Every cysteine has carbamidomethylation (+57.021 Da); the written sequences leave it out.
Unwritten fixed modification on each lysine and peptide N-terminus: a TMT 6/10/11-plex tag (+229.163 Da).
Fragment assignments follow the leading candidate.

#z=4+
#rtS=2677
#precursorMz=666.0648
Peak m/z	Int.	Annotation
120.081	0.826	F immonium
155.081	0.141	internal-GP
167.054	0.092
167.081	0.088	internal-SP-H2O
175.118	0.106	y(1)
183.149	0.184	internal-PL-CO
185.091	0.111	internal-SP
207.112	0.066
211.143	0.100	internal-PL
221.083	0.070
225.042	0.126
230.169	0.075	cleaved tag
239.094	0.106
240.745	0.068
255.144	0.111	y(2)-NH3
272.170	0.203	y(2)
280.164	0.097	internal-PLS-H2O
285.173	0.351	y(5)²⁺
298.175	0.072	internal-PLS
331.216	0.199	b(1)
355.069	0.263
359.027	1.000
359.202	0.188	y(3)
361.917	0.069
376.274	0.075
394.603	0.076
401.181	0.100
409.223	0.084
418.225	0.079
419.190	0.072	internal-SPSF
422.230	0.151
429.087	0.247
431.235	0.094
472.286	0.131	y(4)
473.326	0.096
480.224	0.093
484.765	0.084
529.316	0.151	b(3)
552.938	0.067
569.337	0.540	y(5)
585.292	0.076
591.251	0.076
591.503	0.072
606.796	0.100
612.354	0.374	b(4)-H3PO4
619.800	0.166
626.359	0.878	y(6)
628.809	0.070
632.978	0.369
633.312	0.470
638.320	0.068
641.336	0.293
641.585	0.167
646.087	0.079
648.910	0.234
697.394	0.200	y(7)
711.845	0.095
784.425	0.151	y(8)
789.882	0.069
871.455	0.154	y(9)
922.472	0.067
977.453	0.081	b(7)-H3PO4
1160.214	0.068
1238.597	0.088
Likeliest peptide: TPTT(+79.97)PTS(+79.97)PLSPSFSSSAGPLSPR
P(correct): 0.55
Not ruled out: TPTT(+79.97)PTSPLS(+79.97)PSFSSSAGPLSPR (0.15); TPTT(+79.97)PT(+79.97)SPLSPSFSSSAGPLSPR (0.05)
Precursor neutral mass: 2660.230 Da

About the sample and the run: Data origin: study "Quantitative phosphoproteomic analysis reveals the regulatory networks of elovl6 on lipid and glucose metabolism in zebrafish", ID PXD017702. The sample was taken from Danio rerio. Conditions of this sample: material: liver; extract: IMAC phosphopeptide enrichment; tmt mix: wild type and elovl6 knockout livers. The protein sample was treated with trypsin for digestion. Mass spectrometer: Q Exactive Plus. Fragmentation method: HCD.